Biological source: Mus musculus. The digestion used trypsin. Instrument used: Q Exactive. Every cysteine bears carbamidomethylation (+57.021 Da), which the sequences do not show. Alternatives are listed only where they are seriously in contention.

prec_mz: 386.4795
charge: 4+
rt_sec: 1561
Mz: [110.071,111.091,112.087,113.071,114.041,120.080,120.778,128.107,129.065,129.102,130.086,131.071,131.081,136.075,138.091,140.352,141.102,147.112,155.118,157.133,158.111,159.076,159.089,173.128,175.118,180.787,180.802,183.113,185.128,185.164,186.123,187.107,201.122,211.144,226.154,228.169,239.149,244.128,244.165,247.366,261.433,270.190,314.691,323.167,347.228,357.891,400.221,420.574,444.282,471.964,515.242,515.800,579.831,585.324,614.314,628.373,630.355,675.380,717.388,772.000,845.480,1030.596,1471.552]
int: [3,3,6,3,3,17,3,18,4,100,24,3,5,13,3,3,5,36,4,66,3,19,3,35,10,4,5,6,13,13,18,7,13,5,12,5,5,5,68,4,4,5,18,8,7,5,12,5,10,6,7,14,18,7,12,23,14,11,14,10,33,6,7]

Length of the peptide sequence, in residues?
It has 16 residues.

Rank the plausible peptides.
ALVTGAGKGIGRDTVK
Match confidence: 0.99

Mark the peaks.
- Imm-R-NH3, 112.087
- y1-H2O, 129.102
- y1-NH3, 130.086
- y1, 147.112
- a2, 157.133
- b2, 185.128
- y2-H2O, 228.169
- y3, 347.228
- y13 3+, 420.574
- y10 2+, 515.800
- y12 2+, 579.831
- y13 2+, 630.355
- y6, 675.380
- y8, 845.480
- y10, 1030.596